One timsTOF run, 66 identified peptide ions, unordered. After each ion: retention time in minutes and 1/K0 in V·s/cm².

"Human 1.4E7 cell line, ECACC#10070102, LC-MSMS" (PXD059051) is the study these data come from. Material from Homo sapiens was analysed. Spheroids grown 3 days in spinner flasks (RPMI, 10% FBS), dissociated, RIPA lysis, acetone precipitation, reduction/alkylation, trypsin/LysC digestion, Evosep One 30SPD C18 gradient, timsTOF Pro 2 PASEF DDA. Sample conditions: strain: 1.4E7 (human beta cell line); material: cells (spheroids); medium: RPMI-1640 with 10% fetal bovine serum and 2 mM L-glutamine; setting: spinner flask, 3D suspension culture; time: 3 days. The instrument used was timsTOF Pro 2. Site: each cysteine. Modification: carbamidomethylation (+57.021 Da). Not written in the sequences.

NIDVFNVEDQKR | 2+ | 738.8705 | 22.5 min | 1.004
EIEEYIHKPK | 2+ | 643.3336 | 11.7 min | 0.979
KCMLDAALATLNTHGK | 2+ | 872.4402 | 28.8 min | 1.174
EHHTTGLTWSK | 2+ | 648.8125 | 9.6 min | 0.924
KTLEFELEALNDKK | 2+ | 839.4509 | 40.0 min | 1.076
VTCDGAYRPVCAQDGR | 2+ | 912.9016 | 9.9 min | 1.092
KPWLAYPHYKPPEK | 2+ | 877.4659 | 16.4 min | 1.138
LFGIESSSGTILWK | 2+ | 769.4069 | 38.0 min | 1.034
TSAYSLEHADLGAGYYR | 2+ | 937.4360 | 23.8 min | 1.161
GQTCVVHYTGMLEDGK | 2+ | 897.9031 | 20.5 min | 1.116
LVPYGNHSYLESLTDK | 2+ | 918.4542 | 27.1 min | 1.173
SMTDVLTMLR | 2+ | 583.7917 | 37.8 min | 0.873
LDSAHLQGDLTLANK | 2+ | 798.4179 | 21.8 min | 1.050
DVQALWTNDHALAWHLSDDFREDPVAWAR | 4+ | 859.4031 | 39.3 min | 1.004
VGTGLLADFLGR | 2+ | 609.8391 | 40.5 min | 0.898
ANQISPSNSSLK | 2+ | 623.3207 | 9.9 min | 0.910
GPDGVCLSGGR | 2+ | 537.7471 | 12.1 min | 0.821
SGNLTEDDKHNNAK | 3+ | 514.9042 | 4.1 min | 0.775
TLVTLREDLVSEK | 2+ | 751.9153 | 24.8 min | 1.053
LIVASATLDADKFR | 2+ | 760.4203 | 26.4 min | 1.112
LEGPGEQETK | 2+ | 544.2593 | 7.0 min | 0.841
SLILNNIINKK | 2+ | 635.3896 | 26.2 min | 0.975
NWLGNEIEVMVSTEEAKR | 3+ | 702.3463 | 40.5 min | 0.945
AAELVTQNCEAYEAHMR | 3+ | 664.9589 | 18.1 min | 0.914
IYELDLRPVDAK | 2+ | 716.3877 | 26.4 min | 1.027
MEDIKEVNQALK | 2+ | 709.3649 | 17.1 min | 1.022
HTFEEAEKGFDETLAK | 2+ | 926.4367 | 21.5 min | 1.175
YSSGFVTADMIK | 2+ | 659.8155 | 27.9 min | 0.950
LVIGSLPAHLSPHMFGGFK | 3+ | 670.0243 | 34.4 min | 0.954
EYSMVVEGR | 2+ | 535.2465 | 18.4 min | 0.855
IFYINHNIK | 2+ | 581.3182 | 17.8 min | 0.914
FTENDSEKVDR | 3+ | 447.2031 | 6.9 min | 0.776
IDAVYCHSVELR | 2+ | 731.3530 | 18.7 min | 1.034
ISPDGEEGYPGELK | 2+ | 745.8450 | 18.3 min | 0.995
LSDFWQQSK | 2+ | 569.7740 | 23.4 min | 0.866
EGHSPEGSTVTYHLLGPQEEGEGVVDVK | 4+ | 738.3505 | 25.9 min | 0.989
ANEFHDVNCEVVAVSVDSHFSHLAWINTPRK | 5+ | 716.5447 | 33.3 min | 0.922
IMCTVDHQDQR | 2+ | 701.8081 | 7.1 min | 0.968
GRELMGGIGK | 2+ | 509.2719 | 11.9 min | 0.846
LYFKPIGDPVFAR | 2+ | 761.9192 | 31.8 min | 1.043
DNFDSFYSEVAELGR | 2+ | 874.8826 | 40.9 min | 1.079
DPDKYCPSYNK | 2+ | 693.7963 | 9.0 min | 0.937
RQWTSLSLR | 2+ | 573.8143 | 19.4 min | 0.893
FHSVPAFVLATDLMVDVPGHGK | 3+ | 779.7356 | 40.4 min | 1.036
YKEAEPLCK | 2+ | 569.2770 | 7.7 min | 0.905
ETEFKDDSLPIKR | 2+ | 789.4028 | 16.0 min | 1.022
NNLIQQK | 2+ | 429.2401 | 8.0 min | 0.760
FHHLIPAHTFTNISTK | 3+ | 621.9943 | 17.2 min | 0.838
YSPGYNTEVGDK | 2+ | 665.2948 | 11.4 min | 0.942
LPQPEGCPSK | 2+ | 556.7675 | 9.0 min | 0.849
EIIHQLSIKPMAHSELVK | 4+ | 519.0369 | 21.9 min | 0.855
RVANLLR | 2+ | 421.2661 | 10.2 min | 0.783
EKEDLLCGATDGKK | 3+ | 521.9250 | 10.1 min | 0.811
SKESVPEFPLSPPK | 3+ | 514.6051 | 25.3 min | 0.799
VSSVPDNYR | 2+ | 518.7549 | 10.3 min | 0.833
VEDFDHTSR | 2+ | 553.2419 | 7.2 min | 0.869
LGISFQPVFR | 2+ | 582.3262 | 35.5 min | 0.868
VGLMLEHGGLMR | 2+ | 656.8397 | 25.4 min | 0.979
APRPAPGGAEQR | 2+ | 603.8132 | 5.0 min | 0.893
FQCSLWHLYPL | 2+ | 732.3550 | 41.0 min | 0.985
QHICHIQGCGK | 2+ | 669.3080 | 5.0 min | 0.924
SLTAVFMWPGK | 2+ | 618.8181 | 37.4 min | 0.896
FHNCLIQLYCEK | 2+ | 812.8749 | 26.8 min | 1.089
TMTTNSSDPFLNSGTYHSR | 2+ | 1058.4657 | 19.8 min | 1.214
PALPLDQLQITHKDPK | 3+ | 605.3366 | 25.1 min | 0.880
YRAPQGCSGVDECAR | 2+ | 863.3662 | 8.3 min | 1.065